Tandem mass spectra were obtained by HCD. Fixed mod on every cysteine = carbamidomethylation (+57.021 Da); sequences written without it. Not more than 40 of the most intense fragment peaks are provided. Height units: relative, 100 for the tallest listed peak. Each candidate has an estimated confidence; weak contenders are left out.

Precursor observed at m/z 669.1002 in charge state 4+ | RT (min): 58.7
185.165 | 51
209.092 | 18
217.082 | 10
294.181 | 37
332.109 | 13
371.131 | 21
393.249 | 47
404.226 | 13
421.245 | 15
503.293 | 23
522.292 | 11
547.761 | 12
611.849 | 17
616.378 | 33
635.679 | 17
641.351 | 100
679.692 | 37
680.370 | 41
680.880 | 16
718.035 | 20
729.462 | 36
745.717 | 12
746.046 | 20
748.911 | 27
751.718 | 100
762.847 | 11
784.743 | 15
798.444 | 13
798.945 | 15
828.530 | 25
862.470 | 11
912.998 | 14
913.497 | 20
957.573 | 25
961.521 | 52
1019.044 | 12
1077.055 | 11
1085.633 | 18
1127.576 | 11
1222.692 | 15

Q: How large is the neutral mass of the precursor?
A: The calculation (m/z − 1.00728) × 4 returns 2672.372 Da.

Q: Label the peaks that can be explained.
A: b2 209.092, internal TD 217.082, a3 294.181, internal TDD 332.109, a4 393.249, y3 404.226, b4 421.245, y4 503.293, b5 522.292, y10²⁺ 611.849, y5 616.378, y16³⁺ 641.351, y17³⁺ 679.692, y18³⁺ 718.035, y6 729.462, y12²⁺ 748.911, y19³⁺ 751.718, y20³⁺ 784.743, y13²⁺ 798.444, y13²⁺+i 798.945, y7 828.530, y14²⁺ 862.470, y15²⁺ 912.998, y15²⁺+i 913.497, y8 957.573, y16²⁺ 961.521, y17²⁺ 1019.044, y9 1085.633, y10 1222.692

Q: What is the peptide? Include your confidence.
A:
1. [-17.0265]-QPLVTDDPTQVHHHQEVILVQTR	very strong